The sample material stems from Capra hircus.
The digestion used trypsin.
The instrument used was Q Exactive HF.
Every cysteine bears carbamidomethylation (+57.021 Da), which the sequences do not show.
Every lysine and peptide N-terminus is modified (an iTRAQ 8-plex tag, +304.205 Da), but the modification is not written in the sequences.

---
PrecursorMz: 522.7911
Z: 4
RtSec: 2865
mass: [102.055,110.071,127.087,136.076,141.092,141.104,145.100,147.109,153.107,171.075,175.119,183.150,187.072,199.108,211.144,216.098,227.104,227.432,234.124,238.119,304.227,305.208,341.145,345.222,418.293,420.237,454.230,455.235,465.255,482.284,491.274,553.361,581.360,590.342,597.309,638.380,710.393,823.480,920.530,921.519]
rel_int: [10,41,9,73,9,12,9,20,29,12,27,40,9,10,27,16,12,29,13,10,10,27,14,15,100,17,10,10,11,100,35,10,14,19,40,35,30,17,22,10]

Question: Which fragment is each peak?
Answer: y1 +R 175.119, y3 +VA 345.222, y4 +H 482.284, y5 +N(deam) 597.309, y6 +I 710.393, y7 +I 823.480, y8 +P 920.530, b1 +L 418.293, b2 +Y 581.360, b3 +G 638.380, y4-NH3 465.255, a2 553.361, int PI-CO 183.150, int PT 199.108, int PI 211.144, int TN 216.098, immonium H 110.071, immonium Y 136.076

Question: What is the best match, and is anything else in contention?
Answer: LYGPTNFAPIIN(deam)HVAR
Confidence: firm, 99%
Could also be: none close